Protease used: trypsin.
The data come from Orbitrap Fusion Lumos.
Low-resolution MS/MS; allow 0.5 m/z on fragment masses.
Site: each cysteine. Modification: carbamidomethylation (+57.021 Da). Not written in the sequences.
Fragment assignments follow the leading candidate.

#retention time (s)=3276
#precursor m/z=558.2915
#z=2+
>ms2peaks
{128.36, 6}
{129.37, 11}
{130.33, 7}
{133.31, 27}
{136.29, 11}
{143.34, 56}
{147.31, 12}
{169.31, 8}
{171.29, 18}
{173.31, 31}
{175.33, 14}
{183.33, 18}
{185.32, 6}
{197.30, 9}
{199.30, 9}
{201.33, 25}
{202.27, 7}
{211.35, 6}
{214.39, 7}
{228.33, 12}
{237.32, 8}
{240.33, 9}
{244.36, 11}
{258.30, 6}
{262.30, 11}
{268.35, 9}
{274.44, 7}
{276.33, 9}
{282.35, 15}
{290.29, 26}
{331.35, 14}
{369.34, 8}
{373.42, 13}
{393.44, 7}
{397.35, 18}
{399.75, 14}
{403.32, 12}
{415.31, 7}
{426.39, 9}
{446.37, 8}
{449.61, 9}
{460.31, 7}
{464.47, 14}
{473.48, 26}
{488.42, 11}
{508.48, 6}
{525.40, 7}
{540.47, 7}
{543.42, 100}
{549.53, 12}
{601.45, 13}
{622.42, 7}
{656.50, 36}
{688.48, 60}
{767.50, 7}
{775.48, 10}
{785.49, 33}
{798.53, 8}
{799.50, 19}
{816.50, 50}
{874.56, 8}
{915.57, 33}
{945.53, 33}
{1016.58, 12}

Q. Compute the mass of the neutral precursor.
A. From (m/z − 1.00728) × 2 we get 1114.568 Da.

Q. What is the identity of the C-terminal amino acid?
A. That is lysine (K).

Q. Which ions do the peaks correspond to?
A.
543.42 y5
143.34 a2
656.50 y6
945.53 y8
785.49 y7
473.48 y8 2+
171.29 b2
464.47 y8-H2O 2+
331.35 b3
549.53 precursor-H2O 2+
147.31 y1
276.33 y2
446.37 y4
393.44 y7 2+
525.40 y5-H2O
767.50 y7-H2O
460.31 b4
258.30 y2-H2O

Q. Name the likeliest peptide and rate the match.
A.
* GLCELPGLEK 0.99